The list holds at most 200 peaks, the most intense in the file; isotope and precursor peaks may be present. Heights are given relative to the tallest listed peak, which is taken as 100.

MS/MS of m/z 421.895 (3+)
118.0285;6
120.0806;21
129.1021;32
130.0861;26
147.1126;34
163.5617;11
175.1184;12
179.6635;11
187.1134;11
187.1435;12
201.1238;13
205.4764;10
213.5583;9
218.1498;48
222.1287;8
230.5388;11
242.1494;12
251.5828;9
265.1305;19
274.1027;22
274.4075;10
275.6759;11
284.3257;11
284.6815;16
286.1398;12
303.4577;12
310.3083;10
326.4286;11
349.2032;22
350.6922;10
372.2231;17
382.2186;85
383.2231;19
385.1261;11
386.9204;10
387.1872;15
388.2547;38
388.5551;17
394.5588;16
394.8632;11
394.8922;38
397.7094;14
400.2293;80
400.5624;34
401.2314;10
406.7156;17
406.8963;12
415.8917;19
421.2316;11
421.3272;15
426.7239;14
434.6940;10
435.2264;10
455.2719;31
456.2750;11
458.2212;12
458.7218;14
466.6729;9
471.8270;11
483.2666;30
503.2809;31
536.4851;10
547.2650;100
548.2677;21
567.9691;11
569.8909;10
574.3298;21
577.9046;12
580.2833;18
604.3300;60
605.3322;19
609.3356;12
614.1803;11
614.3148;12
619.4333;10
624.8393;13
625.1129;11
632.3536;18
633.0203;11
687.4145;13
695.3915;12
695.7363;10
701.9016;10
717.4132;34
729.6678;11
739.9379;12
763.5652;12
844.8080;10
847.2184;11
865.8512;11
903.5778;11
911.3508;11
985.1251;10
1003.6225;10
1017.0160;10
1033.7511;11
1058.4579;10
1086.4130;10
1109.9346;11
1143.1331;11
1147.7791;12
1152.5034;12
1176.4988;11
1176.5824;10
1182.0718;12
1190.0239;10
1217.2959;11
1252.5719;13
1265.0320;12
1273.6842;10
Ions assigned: 147.1126 = y1, 218.1498 = y2, 388.2547 = y4, 503.2809 = y5, 604.3300 = y6, 717.4132 = y7, 400.2293 = b4, 547.2650 = b5, 129.1021 = y1-H2O, 130.0861 = y1-NH3, 201.1238 = y2-NH3, 120.0806 = b2-NH3 2+, 382.2186 = b4-H2O, 483.2666 = b5-CH4SO, 265.1305 = b5-H2O 2+, 458.2212 = b9-H2O 2+, 400.5624 = precursor-CH4SO 3+, 415.8917 = precursor-H2O 3+, 242.1494 = internal GLA, 274.1027 = internal TDG, 286.1398 = internal DGL, 387.1872 = internal LTDG, 383.2231 = b4-H2O isotope, 401.2314 = b4 isotope, 458.7218 = b9-H2O 2+ isotope, 548.2677 = b5 isotope, 605.3322 = y6 isotope
Candidate peptides:
* RVGSM(+15.99)LTDGLAK - 99%
Modified residues: oxidation on M5
Chemical formula: C52H94N16O18S
Theoretical neutral mass: 1262.6653 Da
Cleavages seen: 7 of 11
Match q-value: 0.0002
Protein: arginine--tRNA ligase (CHLRE_03g143887v5, A0A2K3DV46)
Residues whose order the peaks leave open: R1-S4, G9-L10

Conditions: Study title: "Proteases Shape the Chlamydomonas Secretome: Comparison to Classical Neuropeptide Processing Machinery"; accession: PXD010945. Origin (species): Chlamydomonas reinhardtii. Sample details: material: soluble secretome of mating gametes; extract: SDS-PAGE gel slice, tryptic digest. Enzymatic digestion was performed using trypsin. Source instrument: Orbitrap Fusion.